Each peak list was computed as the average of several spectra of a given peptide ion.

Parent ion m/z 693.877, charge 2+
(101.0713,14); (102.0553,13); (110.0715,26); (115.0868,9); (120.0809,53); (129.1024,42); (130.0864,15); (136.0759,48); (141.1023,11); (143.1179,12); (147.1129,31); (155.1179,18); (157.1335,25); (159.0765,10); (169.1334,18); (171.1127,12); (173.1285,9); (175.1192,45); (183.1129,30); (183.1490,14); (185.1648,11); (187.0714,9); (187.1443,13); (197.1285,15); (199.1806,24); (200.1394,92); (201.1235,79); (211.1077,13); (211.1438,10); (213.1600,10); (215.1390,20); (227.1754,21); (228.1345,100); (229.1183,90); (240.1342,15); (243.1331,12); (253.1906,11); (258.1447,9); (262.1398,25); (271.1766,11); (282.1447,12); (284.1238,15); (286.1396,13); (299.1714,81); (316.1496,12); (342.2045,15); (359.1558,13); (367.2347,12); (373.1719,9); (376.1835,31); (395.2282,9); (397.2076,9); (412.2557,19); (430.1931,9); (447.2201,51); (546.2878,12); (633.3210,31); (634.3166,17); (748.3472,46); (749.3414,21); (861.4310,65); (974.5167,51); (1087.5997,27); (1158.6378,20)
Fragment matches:
| m/z | ion |
|---|---|
| 147.1129 | y(1) |
| 262.1398 | y(2) |
| 376.1835 | y(3) |
| 447.2201 | y(4) |
| 546.2878 | y(5) |
| 633.3210 | y(6) |
| 748.3472 | y(7) |
| 861.4310 | y(8) |
| 974.5167 | y(9) |
| 1087.5997 | y(10) |
| 1158.6378 | y(11) |
| 229.1183 | b(2) |
| 129.1024 | y(1)-H2O |
| 130.0864 | y(1)-NH3 |
| 359.1558 | y(3)-NH3 |
| 430.1931 | y(4)-NH3 |
| 211.1077 | b(2)-H2O |
| 282.1447 | b(3)-H2O |
| 395.2282 | b(4)-H2O |
| 201.1235 | a(2) |
| 240.1342 | int SVA-H2O |
| 258.1447 | int SVA |
| 316.1496 | int LDS |
| 342.2045 | int LLD |
| 373.1719 | int DSVA |
| 634.3166 | y(6) M+1 |
| 749.3414 | y(7) M+1 |
Sequence: N[Deamidated]LALLLDSVANDK (99%)
PTMs: deamidation on N1; Intensity explained: 47%; Bonds covered: 11 of 12; Source protein: Cytosol non-specific dipeptidase (pepD, P15288); Organism: Escherichia coli

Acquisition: The sample under study is from Escherichia coli. Ions fragmented via HCD.